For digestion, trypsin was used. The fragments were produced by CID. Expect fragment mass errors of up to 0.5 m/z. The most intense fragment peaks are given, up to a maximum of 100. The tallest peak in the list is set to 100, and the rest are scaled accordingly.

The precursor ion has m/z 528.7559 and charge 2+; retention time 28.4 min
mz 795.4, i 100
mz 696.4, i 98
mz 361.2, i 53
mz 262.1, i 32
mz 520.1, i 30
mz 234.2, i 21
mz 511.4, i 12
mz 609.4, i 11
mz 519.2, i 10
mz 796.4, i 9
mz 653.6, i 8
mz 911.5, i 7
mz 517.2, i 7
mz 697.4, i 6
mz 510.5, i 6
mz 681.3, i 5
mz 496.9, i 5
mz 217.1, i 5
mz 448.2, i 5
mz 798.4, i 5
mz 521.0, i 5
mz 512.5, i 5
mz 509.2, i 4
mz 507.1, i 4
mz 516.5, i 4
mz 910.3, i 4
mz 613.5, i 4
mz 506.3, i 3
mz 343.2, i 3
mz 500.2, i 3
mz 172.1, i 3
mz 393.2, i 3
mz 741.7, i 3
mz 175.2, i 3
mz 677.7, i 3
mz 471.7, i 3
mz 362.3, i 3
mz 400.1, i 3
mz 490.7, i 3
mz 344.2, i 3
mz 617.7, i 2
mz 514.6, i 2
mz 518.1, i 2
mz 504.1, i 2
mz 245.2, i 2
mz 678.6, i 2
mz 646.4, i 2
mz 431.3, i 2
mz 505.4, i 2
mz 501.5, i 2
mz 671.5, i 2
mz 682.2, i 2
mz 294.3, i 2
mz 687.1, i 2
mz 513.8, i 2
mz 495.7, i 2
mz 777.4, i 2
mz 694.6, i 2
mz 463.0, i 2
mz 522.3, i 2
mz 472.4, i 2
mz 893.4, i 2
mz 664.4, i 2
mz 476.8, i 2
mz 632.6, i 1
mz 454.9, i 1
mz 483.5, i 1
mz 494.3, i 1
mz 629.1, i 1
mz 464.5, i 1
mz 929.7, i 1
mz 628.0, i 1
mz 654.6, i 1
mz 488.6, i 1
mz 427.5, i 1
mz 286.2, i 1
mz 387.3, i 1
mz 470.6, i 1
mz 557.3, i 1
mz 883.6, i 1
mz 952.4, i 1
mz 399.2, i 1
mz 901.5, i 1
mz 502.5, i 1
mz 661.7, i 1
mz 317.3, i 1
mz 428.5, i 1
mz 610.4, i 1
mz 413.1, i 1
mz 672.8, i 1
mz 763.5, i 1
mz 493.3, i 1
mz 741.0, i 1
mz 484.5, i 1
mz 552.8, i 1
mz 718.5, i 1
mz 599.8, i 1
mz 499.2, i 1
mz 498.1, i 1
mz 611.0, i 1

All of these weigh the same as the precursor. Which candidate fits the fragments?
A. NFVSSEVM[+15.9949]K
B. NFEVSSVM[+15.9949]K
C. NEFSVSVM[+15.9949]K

A (NFVSSEVM[+15.9949]K). b and y ions that find a matching peak: 13 for A, 8 for B and 6 for C.

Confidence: confident, 99%
Peaks accounted for: 393.2 = y3+, 609.4 = y5+, 696.4 = y6+, 795.4 = y7+, 471.7 = y8++, 262.1 = b2+, 361.2 = b3+, 448.2 = b4+, 910.3 = b8+, 245.2 = b2-NH3+, 343.2 = b3-H2O+, 517.2 = b5-H2O+, 234.2 = a2+, 520.1 = precursor-H2O++, 362.3 = b3+ M+1, 518.1 = b5-H2O+ M+1, 610.4 = y5+ M+1, 697.4 = y6+ M+1, 796.4 = y7+ M+1